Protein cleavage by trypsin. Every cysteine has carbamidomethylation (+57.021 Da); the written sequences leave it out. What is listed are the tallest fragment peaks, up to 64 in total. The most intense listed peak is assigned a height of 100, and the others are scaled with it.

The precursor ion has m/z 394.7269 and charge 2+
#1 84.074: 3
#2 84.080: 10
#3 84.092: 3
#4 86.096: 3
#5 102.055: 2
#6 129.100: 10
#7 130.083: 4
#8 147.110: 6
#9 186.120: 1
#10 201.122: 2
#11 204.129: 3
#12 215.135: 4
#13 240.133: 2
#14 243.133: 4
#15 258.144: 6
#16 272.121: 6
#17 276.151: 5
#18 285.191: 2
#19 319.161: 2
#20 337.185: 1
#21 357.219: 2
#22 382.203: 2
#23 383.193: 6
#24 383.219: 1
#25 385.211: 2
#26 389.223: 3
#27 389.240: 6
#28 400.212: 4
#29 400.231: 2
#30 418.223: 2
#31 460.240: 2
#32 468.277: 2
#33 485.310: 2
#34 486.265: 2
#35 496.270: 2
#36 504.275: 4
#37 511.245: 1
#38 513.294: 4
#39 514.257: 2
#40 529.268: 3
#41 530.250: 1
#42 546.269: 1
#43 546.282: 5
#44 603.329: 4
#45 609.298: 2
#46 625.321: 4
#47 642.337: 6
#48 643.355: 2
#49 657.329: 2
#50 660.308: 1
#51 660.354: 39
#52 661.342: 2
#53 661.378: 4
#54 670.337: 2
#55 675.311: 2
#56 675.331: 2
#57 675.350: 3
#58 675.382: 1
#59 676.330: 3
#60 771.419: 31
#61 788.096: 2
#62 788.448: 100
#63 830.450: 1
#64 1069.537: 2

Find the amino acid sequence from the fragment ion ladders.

Neutral mass 787.439 Da (precursor m/z 394.7269, 2+).

We read the y series from the C-terminus, starting from water plus a proton (19.018):
y1 147.110: +128.092 = K
y2 276.151: +129.041 = E
y3 389.240: +113.089 = L/I
y5 603.329: +214.089 = tentatively D + V, order unknown
y6 660.354: +57.025 = G
The gap from the last y ion to the whole peptide (MH+) is 128.09, which corresponds to K

Series: b; read from: N-terminus; start: a proton (1.007):
b2 186.120: +185.113 = tentatively G + K, order unknown
b3 285.191: +99.071 = V
b4 400.212: +115.021 = D
b5 513.294: +113.082 = L/I
b6 642.337: +129.043 = E
Difference between MH+ less water and the last b ion: 128.10 = K

The peptide comes out as KGVDIEK, calculated mass 787.444 Da. These steps cannot tell L from I.

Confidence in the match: very likely, 90%
Lower-ranked matches: KGVDLEK (long shot, 10%)
Ions assigned (best match): y(1)+ at 147.110, y(2)+ at 276.151, y(3)+ at 389.240, y(5)+ at 603.329, y(6)+ at 660.354, b(2)+ at 186.120, b(3)+ at 285.191, b(4)+ at 400.212, b(5)+ at 513.294, b(6)+ at 642.337, y(1)-H2O+ at 129.100, y(1)-NH3+ at 130.083, y(2)-H2O+ at 258.144, b(4)-H2O+ at 382.203, b(4)-NH3+ at 383.193, b(5)-NH3+ at 496.270, b(6)-NH3+ at 625.321, int GVD at 272.121, Imm-K-NH3 at 84.080, Imm-L/I at 86.096